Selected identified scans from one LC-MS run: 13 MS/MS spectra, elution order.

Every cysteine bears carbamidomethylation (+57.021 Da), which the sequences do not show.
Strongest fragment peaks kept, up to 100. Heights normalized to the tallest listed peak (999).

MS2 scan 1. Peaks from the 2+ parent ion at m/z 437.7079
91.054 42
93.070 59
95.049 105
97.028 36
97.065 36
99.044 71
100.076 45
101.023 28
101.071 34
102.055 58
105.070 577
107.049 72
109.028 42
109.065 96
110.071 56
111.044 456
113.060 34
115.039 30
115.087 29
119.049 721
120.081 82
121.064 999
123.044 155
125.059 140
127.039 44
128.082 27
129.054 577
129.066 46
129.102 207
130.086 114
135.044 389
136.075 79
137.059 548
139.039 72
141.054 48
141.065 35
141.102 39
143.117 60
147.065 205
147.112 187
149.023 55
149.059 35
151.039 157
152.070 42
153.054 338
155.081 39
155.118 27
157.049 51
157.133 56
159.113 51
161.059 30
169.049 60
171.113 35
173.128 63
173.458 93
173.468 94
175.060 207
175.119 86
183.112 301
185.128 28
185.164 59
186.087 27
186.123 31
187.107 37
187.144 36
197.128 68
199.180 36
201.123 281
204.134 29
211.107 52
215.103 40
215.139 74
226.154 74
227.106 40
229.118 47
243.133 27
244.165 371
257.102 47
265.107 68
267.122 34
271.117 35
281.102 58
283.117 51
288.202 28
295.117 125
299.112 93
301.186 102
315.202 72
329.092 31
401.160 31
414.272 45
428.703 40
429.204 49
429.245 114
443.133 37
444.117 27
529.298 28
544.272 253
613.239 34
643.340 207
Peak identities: 147.11 = y1, 244.17 = y2, 301.19 = y3, 414.27 = y4, 529.30 = y5, 186.09 = b2, 129.10 = y1-H2O, 130.09 = y1-NH3, 226.15 = y2-H2O, 329.09 = b3-NH3, 443.13 = b4-H2O, 444.12 = b4-NH3, 613.24 = b6-H2O, 101.07 = a1, 428.70 = prec-H2O^2
Peptide call: QGCDIGPK
Conf.: 90%
Other contenders: -
Mods: only the fixed ones
Elemental formula: C35H59N11O13S
Share of listed intensity explained: 12%
Bonds covered: 6 of 7

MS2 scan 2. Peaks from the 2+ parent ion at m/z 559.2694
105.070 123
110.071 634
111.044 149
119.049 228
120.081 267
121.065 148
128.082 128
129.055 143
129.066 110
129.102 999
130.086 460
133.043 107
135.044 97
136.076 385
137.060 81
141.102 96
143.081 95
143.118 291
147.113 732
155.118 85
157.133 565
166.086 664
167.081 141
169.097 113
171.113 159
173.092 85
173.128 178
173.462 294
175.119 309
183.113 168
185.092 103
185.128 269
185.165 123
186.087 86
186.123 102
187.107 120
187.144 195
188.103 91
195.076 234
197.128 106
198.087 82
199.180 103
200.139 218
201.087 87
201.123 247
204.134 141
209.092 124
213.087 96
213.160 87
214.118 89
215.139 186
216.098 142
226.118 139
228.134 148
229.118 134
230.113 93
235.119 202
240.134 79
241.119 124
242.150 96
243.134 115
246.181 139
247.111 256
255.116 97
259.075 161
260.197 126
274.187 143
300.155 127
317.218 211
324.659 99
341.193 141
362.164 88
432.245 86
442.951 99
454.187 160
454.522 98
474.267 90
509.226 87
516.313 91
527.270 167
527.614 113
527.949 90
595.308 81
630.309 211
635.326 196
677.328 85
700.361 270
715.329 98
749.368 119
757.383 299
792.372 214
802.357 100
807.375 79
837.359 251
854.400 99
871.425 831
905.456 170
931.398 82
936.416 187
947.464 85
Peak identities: 175.12 = y1, 274.19 = y2, 474.27 = y4, 700.36 = y6, 757.38 = y7, 871.43 = y8, 247.11 = b2, 854.40 = y8-NH3, 183.11 = b2-CH4SO, 527.27 = prec-CH4SO^2
Peptide call: VM[Oxidation]NGPEAEVR
Conf.: 90%
Other contenders: -
Mods: oxidation on M2
Elemental formula: C45H76N14O17S
Share of listed intensity explained: 14%
Bonds covered: 6 of 9

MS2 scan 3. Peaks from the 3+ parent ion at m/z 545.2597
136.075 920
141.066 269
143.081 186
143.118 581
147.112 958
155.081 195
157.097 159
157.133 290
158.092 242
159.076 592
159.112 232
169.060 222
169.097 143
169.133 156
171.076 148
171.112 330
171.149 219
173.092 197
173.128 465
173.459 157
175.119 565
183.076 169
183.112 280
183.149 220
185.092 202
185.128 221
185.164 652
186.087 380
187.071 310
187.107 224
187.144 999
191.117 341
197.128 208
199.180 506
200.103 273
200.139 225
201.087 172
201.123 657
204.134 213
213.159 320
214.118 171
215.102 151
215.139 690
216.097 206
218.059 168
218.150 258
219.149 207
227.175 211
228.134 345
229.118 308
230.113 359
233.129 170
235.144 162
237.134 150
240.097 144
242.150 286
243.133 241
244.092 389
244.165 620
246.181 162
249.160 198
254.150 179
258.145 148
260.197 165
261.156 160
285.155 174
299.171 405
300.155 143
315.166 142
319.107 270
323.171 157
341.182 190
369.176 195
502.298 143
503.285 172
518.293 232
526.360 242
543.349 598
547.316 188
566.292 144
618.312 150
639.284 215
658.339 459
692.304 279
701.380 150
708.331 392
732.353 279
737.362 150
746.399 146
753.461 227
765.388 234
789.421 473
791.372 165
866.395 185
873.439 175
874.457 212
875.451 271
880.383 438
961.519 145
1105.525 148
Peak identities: 147.11 = y1, 566.29 = y5, 1105.53 = y10, 658.34 = y12^2, 737.36 = y14^2, 218.06 = b2, 319.11 = b3, 136.08 = imm(Y)
Peptide call: CGTPLSSHEVAQGYK
Conf.: 90%
Other contenders: -
Mods: only the fixed ones
Elemental formula: C69H108N20O24S
Share of listed intensity explained: 11%
Bonds covered: 6 of 14
Likely also present: GGLAVGMENNK, charge 2, m/z 545.27; its peaks: 228.13 = b3, 261.16 = y2, 299.17 = b4, 692.30 = y6, 791.37 = y7

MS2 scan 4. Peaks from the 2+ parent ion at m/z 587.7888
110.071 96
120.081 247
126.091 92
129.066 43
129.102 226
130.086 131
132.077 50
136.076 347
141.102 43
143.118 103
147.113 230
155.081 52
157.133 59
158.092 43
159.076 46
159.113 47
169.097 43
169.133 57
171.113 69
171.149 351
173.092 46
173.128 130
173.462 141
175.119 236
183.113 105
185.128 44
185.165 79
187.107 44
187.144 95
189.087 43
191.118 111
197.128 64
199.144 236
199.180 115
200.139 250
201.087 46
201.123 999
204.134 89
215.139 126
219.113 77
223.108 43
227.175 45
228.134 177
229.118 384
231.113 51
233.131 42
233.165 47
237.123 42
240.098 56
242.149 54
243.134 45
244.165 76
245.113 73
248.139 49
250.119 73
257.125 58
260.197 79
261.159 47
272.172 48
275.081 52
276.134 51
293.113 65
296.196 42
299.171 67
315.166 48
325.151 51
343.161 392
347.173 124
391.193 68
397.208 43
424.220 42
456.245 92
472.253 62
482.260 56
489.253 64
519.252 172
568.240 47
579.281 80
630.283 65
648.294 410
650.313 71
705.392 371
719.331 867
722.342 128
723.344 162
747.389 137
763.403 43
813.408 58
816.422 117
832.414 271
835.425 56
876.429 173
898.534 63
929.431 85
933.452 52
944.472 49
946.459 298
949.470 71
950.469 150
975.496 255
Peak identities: 175.12 = y1, 391.19 = y3, 519.25 = y4, 648.29 = y5, 719.33 = y6, 832.41 = y7, 946.46 = y8, 229.12 = b2, 343.16 = b3, 456.25 = b4, 158.09 = y1-NH3, 630.28 = y5-H2O, 929.43 = y8-NH3, 325.15 = b3-H2O, 201.12 = a2, 315.17 = a3, 299.17 = int(NLA)
Peptide call: DLNLAEQTDR
Conf.: 99%
Other contenders: -
Mods: none
Elemental formula: C47H79N15O20
Share of listed intensity explained: 36%
Bonds covered: 7 of 9

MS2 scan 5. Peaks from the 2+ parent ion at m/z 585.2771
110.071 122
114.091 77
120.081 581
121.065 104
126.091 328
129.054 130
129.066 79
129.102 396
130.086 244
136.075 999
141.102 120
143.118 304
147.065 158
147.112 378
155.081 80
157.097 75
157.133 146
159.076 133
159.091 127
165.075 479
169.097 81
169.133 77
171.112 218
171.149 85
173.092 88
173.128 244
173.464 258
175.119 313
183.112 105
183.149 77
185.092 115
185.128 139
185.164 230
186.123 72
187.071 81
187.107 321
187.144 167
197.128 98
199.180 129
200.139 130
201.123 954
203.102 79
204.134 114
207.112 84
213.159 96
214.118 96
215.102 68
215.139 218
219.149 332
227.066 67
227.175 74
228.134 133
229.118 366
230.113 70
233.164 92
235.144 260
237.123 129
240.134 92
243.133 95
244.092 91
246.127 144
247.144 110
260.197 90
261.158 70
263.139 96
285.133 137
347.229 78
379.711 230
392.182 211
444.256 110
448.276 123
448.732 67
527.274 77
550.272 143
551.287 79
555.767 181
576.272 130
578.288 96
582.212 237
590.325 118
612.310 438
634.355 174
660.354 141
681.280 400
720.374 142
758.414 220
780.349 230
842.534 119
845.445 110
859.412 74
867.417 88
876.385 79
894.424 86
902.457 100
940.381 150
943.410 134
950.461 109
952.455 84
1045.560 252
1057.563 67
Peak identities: 147.11 = y1, 347.23 = y3, 448.28 = y4, 634.36 = y5, 244.09 = b2, 129.10 = y1-H2O, 130.09 = y1-NH3, 227.07 = b2-NH3, 576.27 = prec-H2O^2, 136.08 = imm(Y), 159.09 = imm(W)
Peptide call: QDEYWTTVK
Conf.: 90%
Other contenders: -
Mods: none
Elemental formula: C53H76N12O18
Share of listed intensity explained: 16%
Bonds covered: 5 of 8

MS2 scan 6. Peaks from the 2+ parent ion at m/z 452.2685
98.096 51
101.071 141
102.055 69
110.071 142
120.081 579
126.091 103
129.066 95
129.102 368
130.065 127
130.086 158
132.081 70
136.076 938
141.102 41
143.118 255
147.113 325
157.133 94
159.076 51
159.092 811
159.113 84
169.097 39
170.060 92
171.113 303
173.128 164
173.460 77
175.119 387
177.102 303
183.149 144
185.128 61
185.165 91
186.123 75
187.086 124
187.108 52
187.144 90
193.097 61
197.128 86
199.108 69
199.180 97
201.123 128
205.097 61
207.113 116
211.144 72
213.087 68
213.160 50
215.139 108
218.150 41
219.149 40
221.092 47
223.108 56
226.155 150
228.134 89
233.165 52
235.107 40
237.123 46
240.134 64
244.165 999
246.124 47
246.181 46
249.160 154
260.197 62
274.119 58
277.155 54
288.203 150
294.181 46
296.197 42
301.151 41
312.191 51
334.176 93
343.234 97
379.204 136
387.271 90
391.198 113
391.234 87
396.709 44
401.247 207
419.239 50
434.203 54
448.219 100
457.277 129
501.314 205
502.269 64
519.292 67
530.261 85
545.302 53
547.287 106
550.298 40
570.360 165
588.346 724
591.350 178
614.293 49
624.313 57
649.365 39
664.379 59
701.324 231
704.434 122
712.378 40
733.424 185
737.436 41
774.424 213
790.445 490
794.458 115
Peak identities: 147.11 = y1, 244.17 = y2, 343.23 = y3, 457.28 = y4, 570.36 = y5, 733.42 = y6, 790.45 = y7, 171.11 = b2, 334.18 = b3, 129.10 = y1-H2O, 130.09 = y1-NH3, 226.16 = y2-H2O, 143.12 = a2, 391.20 = int(YLN), 448.22 = int(GYLN), 136.08 = imm(Y)
Peptide call: LGYLNVPK
Conf.: 99%
Other contenders: -
Mods: none
Elemental formula: C43H70N10O11
Share of listed intensity explained: 34%
Bonds covered: 7 of 7

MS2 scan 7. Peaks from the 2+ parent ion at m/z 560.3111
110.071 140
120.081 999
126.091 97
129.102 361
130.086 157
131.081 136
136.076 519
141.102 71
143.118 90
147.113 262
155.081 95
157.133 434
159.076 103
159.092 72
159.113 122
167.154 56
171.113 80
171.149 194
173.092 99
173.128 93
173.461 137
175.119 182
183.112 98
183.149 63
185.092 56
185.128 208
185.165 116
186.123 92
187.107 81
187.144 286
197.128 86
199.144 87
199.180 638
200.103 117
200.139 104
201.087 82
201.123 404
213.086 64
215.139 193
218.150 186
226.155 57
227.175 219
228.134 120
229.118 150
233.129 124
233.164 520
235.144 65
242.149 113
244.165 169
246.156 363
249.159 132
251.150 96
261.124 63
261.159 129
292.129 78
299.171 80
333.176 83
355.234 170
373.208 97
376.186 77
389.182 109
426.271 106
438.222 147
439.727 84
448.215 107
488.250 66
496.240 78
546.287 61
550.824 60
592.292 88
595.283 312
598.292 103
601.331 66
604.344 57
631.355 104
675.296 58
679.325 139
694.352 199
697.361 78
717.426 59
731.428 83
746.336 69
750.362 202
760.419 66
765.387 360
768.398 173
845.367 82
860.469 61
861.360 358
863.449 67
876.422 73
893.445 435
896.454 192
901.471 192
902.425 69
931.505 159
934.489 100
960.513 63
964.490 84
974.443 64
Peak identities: 175.12 = y1, 246.16 = y2, 448.22 = y4, 595.28 = y5, 694.35 = y6, 765.39 = y7, 893.45 = y8, 227.18 = b2, 355.23 = b3, 426.27 = b4, 876.42 = y8-NH3, 438.22 = y8-H2O^2, 199.18 = a2, 299.17 = int(QAV), 120.08 = imm(F)
Peptide call: LIQAVFSDAR
Conf.: 99%
Other contenders: -
Mods: none
Elemental formula: C50H82N14O15
Share of listed intensity explained: 29%
Bonds covered: 7 of 9

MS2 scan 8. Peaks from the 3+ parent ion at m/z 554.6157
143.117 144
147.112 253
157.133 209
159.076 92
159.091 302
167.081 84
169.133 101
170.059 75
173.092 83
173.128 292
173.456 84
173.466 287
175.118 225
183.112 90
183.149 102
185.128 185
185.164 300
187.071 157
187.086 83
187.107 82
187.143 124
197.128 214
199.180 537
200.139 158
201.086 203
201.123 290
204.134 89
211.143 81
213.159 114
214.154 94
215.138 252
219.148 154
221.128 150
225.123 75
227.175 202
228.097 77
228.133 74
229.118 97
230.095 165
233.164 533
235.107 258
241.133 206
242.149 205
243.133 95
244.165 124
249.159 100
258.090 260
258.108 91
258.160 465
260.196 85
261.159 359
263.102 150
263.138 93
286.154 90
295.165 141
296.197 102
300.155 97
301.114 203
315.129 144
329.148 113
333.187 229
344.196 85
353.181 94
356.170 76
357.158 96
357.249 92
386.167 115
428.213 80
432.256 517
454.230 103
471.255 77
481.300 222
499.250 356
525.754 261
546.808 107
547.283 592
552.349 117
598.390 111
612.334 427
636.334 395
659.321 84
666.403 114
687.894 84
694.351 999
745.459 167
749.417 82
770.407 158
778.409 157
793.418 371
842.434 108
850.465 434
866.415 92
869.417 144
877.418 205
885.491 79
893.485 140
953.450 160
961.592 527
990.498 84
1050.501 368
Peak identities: 175.12 = y1, 333.19 = y3, 432.26 = y4, 547.28 = y5, 694.35 = y6, 793.42 = y7, 953.45 = y8, 1050.50 = y9, 525.75 = y9^2, 185.13 = b2, 242.15 = b3, 499.25 = b5, 612.33 = b6, 869.42 = b8, 353.18 = b4-H2O, 157.13 = a2, 214.15 = a3, 471.26 = a5, 258.11 = int(AGE), 315.13 = int(GEQ), 357.16 = int(PCV), 386.17 = int(AGEQ), 428.21 = int(GEQL)
Peptide call: IAGEQLPCVFDVSAR
Conf.: 99%
Other contenders: -
Mods: only the fixed ones
Elemental formula: C72H116N20O23S
Share of listed intensity explained: 32%
Bonds covered: 11 of 14

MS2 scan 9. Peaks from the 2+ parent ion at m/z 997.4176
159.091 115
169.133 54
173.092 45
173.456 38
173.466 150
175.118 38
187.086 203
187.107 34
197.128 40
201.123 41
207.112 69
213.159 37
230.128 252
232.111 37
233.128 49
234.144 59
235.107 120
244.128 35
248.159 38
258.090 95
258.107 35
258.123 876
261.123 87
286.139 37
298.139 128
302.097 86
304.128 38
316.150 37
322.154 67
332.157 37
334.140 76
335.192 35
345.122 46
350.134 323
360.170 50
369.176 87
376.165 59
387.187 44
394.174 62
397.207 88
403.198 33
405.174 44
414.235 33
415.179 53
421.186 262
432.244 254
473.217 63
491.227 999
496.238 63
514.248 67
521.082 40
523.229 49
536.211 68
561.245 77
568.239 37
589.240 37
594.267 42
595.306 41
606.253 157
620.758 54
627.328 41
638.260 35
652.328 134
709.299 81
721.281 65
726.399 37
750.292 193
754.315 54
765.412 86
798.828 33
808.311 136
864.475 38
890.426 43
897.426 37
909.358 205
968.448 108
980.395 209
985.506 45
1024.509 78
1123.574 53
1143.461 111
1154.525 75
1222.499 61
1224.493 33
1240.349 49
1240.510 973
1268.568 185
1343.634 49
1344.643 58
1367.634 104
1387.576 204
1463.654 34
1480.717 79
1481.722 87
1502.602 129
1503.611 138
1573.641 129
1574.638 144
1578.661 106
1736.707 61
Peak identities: 234.14 = y2, 394.17 = y3, 491.23 = y4, 606.25 = y5, 721.28 = y6, 808.31 = y7, 909.36 = y8, 980.40 = y9, 1143.46 = y10, 1240.51 = y11, 620.76 = y11^2, 1387.58 = y12, 1502.60 = y13, 1573.64 = y14, 1736.71 = y15, 258.12 = b2, 421.19 = b3, 754.32 = b6, 1503.61 = b13, 376.17 = y3-H2O, 473.22 = y4-H2O, 1222.50 = y11-H2O, 589.24 = b5-H2O, 230.13 = a2, 173.09 = int(AT), 207.11 = int(YA-CO), 233.13 = int(PY-CO), 235.11 = int(YA), 258.09 = int(PC), 261.12 = int(PY), 332.16 = int(PYA), 334.14 = int(ADF), 345.12 = int(PCS), 350.13 = int(YAD), 536.21 = int(WYAD), 159.09 = imm(W), 1574.64 = y14 M+1
Peptide call: AWYADFPYATSDDPCSK
Conf.: 99%
Other contenders: -
Mods: only the fixed ones
Elemental formula: C90H120N20O30S
Share of listed intensity explained: 61%
Bonds covered: 14 of 16

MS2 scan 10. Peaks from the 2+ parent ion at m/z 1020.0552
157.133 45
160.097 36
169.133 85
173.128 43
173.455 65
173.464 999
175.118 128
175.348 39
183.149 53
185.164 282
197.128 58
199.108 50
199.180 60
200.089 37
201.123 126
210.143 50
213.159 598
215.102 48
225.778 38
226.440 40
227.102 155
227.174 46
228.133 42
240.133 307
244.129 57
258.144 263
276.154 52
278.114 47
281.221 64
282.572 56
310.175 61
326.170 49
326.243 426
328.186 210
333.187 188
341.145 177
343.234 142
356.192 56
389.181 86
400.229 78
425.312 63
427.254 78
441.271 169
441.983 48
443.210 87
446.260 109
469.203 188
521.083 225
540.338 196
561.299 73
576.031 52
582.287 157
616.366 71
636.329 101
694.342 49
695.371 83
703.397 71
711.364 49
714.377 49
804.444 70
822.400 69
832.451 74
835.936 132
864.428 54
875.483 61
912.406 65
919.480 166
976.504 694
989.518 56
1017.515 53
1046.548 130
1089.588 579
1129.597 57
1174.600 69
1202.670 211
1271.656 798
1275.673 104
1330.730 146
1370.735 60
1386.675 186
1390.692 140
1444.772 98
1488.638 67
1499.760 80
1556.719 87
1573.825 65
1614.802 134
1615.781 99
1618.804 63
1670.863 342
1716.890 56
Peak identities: 276.15 = y2, 446.26 = y4, 616.37 = y6, 703.40 = y7, 804.44 = y8, 875.48 = y9, 989.52 = y10, 1046.55 = y11, 1174.60 = y12, 1271.66 = y13, 636.33 = y13^2, 1386.68 = y14, 1499.76 = y15, 1614.80 = y16, 213.16 = b2, 326.24 = b3, 425.31 = b4, 540.34 = b5, 258.14 = y2-H2O, 185.16 = a2, 228.13 = int(GLG), 326.17 = int(IDP), 328.19 = int(IVD), 341.15 = int(DPQ), 441.27 = int(LIVD), 443.21 = int(VDID)
Peptide call: VLIVDIDPQGNATSGLGIEK
Conf.: 99%
Other contenders: -
Mods: none
Elemental formula: C89H151N23O31
Share of listed intensity explained: 37%
Bonds covered: 15 of 19

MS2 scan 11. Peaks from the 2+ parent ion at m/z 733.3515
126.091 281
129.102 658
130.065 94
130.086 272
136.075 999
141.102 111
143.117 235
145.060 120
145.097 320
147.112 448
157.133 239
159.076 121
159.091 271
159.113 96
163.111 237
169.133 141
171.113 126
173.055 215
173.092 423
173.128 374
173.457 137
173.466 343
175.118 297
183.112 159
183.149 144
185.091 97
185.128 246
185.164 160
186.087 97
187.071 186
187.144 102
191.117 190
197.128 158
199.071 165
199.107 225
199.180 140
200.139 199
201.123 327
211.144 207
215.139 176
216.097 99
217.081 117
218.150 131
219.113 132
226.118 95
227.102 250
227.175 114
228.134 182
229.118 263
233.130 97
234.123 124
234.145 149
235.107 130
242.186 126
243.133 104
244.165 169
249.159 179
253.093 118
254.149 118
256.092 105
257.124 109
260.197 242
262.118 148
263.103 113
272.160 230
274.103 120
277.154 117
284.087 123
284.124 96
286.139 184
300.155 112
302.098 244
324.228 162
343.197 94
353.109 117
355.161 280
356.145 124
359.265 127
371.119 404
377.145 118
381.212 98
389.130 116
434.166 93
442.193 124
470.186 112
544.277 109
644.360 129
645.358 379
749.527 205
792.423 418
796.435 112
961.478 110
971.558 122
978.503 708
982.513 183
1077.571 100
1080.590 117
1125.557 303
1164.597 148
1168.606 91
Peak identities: 147.11 = y1, 260.20 = y2, 359.27 = y3, 645.36 = y6, 792.42 = y7, 978.50 = y8, 1077.57 = y9, 1164.60 = y10, 173.06 = b2, 302.10 = b3, 389.13 = b4, 129.10 = y1-H2O, 130.09 = y1-NH3, 242.19 = y2-H2O, 961.48 = y8-NH3, 284.09 = b3-H2O, 371.12 = b4-H2O, 470.19 = b5-H2O, 145.06 = a2, 274.10 = a3, 434.17 = int(FGND), 159.09 = imm(W)
Peptide call: DGESVWFGNDVLK
Conf.: 99%
Other contenders: -
Mods: none
Elemental formula: C66H96N16O22
Share of listed intensity explained: 29%
Bonds covered: 9 of 12

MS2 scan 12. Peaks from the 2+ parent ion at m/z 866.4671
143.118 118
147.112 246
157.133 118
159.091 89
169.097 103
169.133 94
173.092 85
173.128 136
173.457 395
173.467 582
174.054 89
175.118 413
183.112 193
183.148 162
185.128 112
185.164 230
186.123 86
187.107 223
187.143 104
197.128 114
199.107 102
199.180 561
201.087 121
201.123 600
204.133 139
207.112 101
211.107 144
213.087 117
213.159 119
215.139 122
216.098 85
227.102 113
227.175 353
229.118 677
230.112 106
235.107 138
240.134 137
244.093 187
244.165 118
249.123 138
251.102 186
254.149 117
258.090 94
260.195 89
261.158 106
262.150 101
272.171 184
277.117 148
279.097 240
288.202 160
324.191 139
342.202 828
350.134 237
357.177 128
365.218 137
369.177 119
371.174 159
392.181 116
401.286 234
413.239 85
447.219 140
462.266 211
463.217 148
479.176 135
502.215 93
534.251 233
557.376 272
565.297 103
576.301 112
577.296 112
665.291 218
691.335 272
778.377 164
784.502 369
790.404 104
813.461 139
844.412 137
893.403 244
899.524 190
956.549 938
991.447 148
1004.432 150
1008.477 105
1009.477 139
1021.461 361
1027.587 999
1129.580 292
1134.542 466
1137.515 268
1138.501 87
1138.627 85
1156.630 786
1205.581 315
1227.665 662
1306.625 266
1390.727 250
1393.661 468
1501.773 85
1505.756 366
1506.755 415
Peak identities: 175.12 = y1, 288.20 = y2, 401.29 = y3, 557.38 = y5, 784.50 = y7, 899.52 = y8, 956.55 = y9, 1027.59 = y10, 1156.63 = y11, 1227.67 = y12, 1390.73 = y13, 1505.76 = y14, 227.18 = b2, 342.20 = b3, 576.30 = b5, 1138.63 = y11-H2O, 324.19 = b3-H2O, 199.18 = a2, 244.09 = int(AGD), 350.13 = int(DYA), 392.18 = int(LDY), 463.22 = int(LDYA), 479.18 = int(DYAE), 1506.76 = y14 M+1
Peptide call: LLDYAEAGDNIGVLLR
Conf.: 99%
Other contenders: -
Mods: none
Elemental formula: C77H126N20O25
Share of listed intensity explained: 40%
Bonds covered: 12 of 15

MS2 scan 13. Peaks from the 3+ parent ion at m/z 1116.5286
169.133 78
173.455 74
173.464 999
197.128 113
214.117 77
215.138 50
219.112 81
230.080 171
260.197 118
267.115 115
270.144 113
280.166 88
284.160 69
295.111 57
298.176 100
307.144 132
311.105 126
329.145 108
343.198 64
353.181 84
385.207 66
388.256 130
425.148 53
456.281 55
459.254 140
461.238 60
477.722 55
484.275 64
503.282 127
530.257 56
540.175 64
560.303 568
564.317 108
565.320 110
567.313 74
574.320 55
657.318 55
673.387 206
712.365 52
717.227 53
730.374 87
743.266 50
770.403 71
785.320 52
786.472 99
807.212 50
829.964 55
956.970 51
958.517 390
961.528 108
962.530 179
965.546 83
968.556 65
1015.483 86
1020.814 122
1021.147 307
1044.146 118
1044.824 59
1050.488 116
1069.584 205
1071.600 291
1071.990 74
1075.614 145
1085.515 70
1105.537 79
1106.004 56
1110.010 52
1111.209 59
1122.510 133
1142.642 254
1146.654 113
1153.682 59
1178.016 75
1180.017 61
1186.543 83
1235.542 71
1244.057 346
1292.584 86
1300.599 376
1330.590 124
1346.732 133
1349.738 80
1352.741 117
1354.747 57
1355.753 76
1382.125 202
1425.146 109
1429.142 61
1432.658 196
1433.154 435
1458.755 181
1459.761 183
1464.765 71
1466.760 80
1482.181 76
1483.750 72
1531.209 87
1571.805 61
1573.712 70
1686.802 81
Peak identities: 307.14 = y2, 1330.59 = y10, 956.97 = y15^2, 1071.99 = y17^2, 1122.51 = y18^2, 1186.54 = y19^2, 1244.06 = y20^2, 1300.60 = y21^2, 1382.13 = y22^2, 1432.66 = y23^2, 1482.18 = y24^2, 1020.81 = y25^3, 385.21 = b4, 484.28 = b5, 1178.02 = y19-NH3^2, 1235.54 = y20-NH3^2, 270.14 = b3-H2O, 567.31 = b6-H2O, 730.37 = b7-H2O, 456.28 = a5, 1021.15 = y25^3 M+1, 1433.15 = y23^2 M+1
Peptide call: LSSPVTYIDQTDDNIIIETLNHEHYECK
Conf.: 90%
Other contenders: -
Mods: only the fixed ones
Elemental formula: C145H223N37O52S
Share of listed intensity explained: 26%
Bonds covered: 12 of 27

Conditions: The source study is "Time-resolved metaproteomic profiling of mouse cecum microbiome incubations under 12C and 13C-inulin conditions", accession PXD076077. The digest was prepared with trypsin. MS instrument: Orbitrap Fusion | fragmentation: HCD.